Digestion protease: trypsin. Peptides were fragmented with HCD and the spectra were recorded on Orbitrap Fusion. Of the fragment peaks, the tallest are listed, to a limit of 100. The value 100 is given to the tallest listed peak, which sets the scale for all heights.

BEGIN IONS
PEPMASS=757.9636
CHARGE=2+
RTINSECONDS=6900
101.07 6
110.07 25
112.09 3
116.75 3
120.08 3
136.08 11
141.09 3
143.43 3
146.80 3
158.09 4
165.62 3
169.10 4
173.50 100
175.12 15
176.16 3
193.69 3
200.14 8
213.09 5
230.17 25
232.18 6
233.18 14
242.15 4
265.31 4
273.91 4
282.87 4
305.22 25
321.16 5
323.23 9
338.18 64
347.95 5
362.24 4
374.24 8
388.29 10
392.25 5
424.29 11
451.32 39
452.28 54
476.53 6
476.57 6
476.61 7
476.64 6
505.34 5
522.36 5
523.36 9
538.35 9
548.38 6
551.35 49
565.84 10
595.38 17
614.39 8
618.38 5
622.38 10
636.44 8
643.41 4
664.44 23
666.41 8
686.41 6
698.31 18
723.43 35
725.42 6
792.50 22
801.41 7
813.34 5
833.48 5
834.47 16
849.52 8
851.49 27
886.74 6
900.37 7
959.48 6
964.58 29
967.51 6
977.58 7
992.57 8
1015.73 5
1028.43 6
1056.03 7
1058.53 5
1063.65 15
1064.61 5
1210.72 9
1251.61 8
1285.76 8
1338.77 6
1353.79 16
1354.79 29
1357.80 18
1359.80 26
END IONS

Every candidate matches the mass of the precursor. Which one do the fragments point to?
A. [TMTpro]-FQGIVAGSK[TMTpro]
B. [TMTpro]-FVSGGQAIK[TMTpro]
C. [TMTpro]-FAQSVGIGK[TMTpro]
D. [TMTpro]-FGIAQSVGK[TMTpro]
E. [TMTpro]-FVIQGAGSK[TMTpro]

E fits best.

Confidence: very strong
What each peak is: 451.32 -> y_1, 538.35 -> y_2, 595.38 -> y_3, 666.41 -> y_4, 723.43 -> y_5, 851.49 -> y_6, 964.58 -> y_7, 1063.65 -> y_8, 452.28 -> b_1, 551.35 -> b_2, 664.44 -> b_3, 792.50 -> b_4, 849.52 -> b_5, 977.58 -> b_7, 1064.61 -> b_8, 833.48 -> y_6-H2O, 834.47 -> y_6-NH3, 424.29 -> a_1, 523.36 -> a_2, 636.44 -> a_3, 101.07 -> immonium Q, 120.08 -> immonium F, 305.22 -> cleaved tag